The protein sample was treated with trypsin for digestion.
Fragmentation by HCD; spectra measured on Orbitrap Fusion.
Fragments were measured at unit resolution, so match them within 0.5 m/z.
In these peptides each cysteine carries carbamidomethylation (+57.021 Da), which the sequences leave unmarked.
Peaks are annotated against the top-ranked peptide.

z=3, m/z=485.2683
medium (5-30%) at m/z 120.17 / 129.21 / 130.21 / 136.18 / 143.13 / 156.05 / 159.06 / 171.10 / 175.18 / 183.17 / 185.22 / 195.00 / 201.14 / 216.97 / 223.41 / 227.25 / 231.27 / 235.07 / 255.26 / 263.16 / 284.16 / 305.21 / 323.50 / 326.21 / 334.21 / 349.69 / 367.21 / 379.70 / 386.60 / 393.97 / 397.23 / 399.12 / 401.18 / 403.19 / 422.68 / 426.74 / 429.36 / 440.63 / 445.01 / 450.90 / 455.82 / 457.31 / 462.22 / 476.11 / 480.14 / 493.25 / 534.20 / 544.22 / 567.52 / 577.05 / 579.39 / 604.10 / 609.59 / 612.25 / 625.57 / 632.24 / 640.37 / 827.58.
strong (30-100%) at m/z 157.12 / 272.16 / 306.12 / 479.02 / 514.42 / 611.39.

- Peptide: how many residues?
  It contains 13 residues.

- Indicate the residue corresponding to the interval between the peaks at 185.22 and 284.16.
  The gap comes to 98.94. The residue that fits is valine (V), residue mass 99.07.

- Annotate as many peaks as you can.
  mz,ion
611.39,y5
306.12,y5 2+
479.02,y8 2+
272.16,y2
514.42,y4
157.12,a2 or y1-H2O
401.18,y3
185.22,b2
612.25,y5 13C
284.16,b3
175.18,y1
827.58,y7
640.37,b12 2+
397.23,b4

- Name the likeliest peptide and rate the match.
  1) IAVLTETDPIEPR (confidence 99%)

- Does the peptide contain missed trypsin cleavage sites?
  No site was missed.

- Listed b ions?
  b2, b3, b4 and b12.

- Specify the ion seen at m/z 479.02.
  The peak at m/z 479.02 is y8 2+: the last 8 residues (ETDPIEPR), charge 2+.

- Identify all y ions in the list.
  y1, y2, y3, y4, y5, y7 and y8.